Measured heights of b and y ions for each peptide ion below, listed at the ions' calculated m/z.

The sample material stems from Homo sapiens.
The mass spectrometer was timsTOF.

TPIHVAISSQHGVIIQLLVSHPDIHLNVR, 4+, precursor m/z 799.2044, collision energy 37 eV
    449.2507 [10.1] (b(4))
    482.2722 [79.7] (y(8)^2)
    548.3191 [40.6] (b(5))
    619.3562 [32.6] (b(6))
    643.8518 [100.0] (y(11)^2)
    751.4573 [50.7] (y(6))
    756.9359 [44.9] (y(13)^2)
    934.0493 [45.7] (y(16)^2)
    963.5370 [52.9] (y(8))
    1080.6237 [49.3] (y(19)^2)
    1399.7805 [29.7] (y(12))

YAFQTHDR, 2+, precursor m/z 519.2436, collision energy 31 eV
    235.1077 [32.0] (b(2))
    290.1459 [41.4] (y(2))
    427.2048 [94.1] (y(3))
    510.2347 [35.5] (b(4))
    528.2525 [32.5] (y(4))
    656.3110 [91.1] (y(5))
    803.3795 [39.1] (y(6))
    863.3682 [18.9] (b(7))
    874.4166 [100.0] (y(7))

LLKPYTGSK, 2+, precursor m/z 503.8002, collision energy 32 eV
    234.1448 [20.2] (y(2))
    291.1663 [12.6] (y(3))
    392.2140 [20.9] (y(4))
    555.2773 [16.4] (y(5))
    652.3301 [100.0] (y(6))
    716.4341 [17.7] (b(6))
    780.4250 [41.3] (y(7))
    893.5091 [16.9] (y(8))

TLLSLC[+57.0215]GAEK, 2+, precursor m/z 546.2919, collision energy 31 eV
    328.2231 [38.8] (b(3))
    347.1925 [3.4] (y(3))
    564.2446 [37.3] (y(5))
    677.3287 [24.3] (y(6))
    764.3607 [100.0] (y(7))
    877.4448 [67.7] (y(8))
    945.4710 [18.2] (b(9))

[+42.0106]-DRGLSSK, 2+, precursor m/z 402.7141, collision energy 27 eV
    234.1448 [69.3] (y(2))
    314.1459 [54.7] (b(2))
    321.1768 [67.1] (y(3))
    434.2609 [24.8] (y(4))
    484.2514 [29.2] (b(4))
    491.2824 [100.0] (y(5))
    571.2834 [86.9] (b(5))
    658.3155 [35.0] (b(6))

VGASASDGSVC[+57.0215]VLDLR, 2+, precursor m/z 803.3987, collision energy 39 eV
    228.1343 [30.2] (b(3))
    288.2030 [42.2] (y(2))
    315.1663 [37.7] (b(4))
    386.2034 [49.2] (b(5))
    403.2299 [55.8] (y(3))
    473.2354 [38.7] (b(6))
    516.3140 [36.7] (y(4))
    588.2624 [100.0] (b(7))
    615.3824 [33.2] (y(5))
    645.2839 [30.2] (b(8))
    732.3159 [34.2] (b(9))
    775.4131 [73.4] (y(6))
    831.3843 [18.6] (b(10))
    874.4815 [44.2] (y(7))
    961.5135 [24.1] (y(8))
    991.4149 [15.6] (b(11))
    1018.5350 [24.6] (y(9))
    1133.5619 [28.6] (y(10))
    1220.5940 [69.9] (y(11))
    1291.6311 [21.6] (y(12))
    1318.5944 [9.5] (b(14))
    1378.6631 [24.1] (y(13))

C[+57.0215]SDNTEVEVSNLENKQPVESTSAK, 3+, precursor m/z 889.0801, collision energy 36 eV
    363.0969 [58.5] (b(3))
    578.1875 [44.9] (b(5))
    594.8146 [66.9] (y(11)^2)
    707.2301 [49.1] (b(6))
    715.8779 [100.0] (y(13)^2)
    721.3727 [42.4] (y(7))
    816.4154 [70.4] (y(15)^2)
    818.4254 [83.1] (y(8))
    865.9496 [65.2] (y(16)^2)
    930.4709 [33.1] (y(17)^2)
    980.0051 [80.5] (y(18)^2)
    1034.4095 [20.3] (b(9))

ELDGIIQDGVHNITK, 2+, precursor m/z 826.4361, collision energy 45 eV
    358.1609 [55.2] (b(3))
    415.1823 [99.3] (b(4))
    475.2875 [54.5] (y(4))
    528.2664 [42.7] (b(5))
    612.3464 [100.0] (y(5))
    641.3505 [45.5] (b(6))
    711.4148 [64.4] (y(6))
    768.4363 [64.4] (y(7))
    769.4091 [17.5] (b(7))
    883.4632 [28.7] (y(8))
    941.4575 [33.6] (b(9))
    1011.5218 [26.6] (y(9))
    1124.6058 [44.1] (y(10))
    1237.6899 [35.7] (y(11))
    1291.6277 [72.7] (b(12))
    1409.7383 [30.1] (y(13))

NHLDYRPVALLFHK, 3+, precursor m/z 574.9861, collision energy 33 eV
    365.1932 [65.5] (b(3))
    400.1959 [63.3] (b(6)^2)
    431.2401 [37.4] (y(3))
    462.7869 [34.5] (y(8)^2)
    533.7751 [48.9] (b(9)^2)
    544.3242 [35.3] (y(4))
    622.3691 [67.6] (y(10)^2)
    646.8591 [100.0] (b(11)^2)
    657.4083 [38.8] (y(5))
    679.8826 [48.9] (y(11)^2)
    736.4246 [77.0] (y(12)^2)
    799.3846 [33.1] (b(6))
    924.5665 [30.2] (y(8))